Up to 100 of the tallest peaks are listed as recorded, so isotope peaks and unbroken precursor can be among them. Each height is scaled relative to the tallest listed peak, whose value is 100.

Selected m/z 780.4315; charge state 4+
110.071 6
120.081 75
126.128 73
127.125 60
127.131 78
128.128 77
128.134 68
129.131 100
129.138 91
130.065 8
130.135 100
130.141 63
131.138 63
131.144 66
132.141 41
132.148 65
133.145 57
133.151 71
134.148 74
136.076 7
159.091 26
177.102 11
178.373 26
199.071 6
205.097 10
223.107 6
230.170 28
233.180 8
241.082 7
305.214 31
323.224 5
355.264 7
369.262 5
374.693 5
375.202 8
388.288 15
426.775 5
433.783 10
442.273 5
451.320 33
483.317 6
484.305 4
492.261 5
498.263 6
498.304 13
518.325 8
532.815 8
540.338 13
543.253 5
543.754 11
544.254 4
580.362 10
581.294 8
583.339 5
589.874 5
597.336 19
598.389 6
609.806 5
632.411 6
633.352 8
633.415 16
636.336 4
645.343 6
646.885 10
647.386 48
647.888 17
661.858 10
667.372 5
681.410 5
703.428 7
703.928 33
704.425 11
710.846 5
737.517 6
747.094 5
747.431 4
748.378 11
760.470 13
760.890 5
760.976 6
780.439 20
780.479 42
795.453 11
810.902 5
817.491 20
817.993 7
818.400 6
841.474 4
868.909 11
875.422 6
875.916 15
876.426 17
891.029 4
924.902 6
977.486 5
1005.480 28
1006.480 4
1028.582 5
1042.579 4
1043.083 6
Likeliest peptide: [TMTpro]-EK[TMTpro]VNVDIINFGEEEVNTEK[TMTpro] (confidence 0.98)
Mods: a TMTpro tag on the N-terminus, a TMTpro tag on K2 and a TMTpro tag on K19; Molecular formula: C119[13C]21H227N27[15N]6O45; Mass error: -1.5 ppm; Matched intensity: 72%; From protein: 26S proteasome non-ATPase regulatory subunit 4 (Psmd4, O35226); Measured neutral mass: 3117.697 Da; Stretches of unproven order: E1-K2, G11-V15
Fragment ions:
- 451.320: y1
- 580.362: y2
- 681.410: y3
- 795.453: y4
- 433.783: b2^2+
- 483.317: b3^2+
- 540.338: b4^2+
- 589.874: b5^2+
- 647.386: b6^2+
- 703.928: b7^2+
- 760.470: b8^2+
- 817.491: b9^2+
- 891.029: b10^2+
- 375.202: int(INF)
- 120.081: F immonium
- 305.214: whole tag
- 126.128: tag reporter
- 127.125: tag reporter
- 127.131: tag reporter
- 128.128: tag reporter
- 128.134: tag reporter
- 129.131: tag reporter
- 129.138: tag reporter
- 130.135: tag reporter
- 130.141: tag reporter
- 131.138: tag reporter
- 131.144: tag reporter
- 132.141: tag reporter
- 132.148: tag reporter
- 133.145: tag reporter
- 133.151: tag reporter
- 134.148: tag reporter
- 647.888: b6^2+ 13C
- 704.425: b7^2+ 13C
- 760.976: b8^2+ 13C
- 817.993: b9^2+ 13C

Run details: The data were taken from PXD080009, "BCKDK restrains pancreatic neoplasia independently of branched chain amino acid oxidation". The sample originates from Mus musculus. Digested with trypsin. Peptides were fragmented with HCD and the spectra were recorded on Orbitrap Fusion Lumos.